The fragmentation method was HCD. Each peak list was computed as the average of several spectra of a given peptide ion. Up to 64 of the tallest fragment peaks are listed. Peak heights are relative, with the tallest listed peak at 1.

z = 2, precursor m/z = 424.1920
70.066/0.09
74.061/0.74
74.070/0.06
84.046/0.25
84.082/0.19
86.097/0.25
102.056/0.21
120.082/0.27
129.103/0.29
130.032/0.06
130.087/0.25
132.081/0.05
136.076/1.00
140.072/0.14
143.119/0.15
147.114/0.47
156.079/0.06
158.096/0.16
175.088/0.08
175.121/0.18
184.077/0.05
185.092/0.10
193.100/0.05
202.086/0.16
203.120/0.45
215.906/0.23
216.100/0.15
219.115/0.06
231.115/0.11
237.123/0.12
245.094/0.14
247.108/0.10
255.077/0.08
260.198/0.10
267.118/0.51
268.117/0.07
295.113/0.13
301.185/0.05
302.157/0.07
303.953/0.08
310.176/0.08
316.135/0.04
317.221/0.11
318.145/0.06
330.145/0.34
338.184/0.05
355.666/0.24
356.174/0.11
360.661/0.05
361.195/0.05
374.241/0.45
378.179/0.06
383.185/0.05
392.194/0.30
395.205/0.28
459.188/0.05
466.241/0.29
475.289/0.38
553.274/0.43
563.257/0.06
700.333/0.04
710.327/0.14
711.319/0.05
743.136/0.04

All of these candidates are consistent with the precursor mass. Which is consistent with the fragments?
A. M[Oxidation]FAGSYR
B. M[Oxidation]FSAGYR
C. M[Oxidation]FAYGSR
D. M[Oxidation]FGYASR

B, namely M[Oxidation]FSAGYR.

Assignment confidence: 99%
Peak identities: 136.076 imm(Y) | 267.118 a2+ | 553.274 y5+ | 392.194 prec-CH4SO++ | 466.241 y4+ | 395.205 y3+ | 120.082 imm(F) | 175.121 y1+ | 158.096 y1-NH3+ | 216.100 internal SAG | 295.113 b2+ | 231.115 b2-CH4SO+ | 268.117 a2+ M+1 | 378.179 y3-NH3+ | 318.145 b3-CH4SO+ | 338.184 y2+ | 700.333 y6+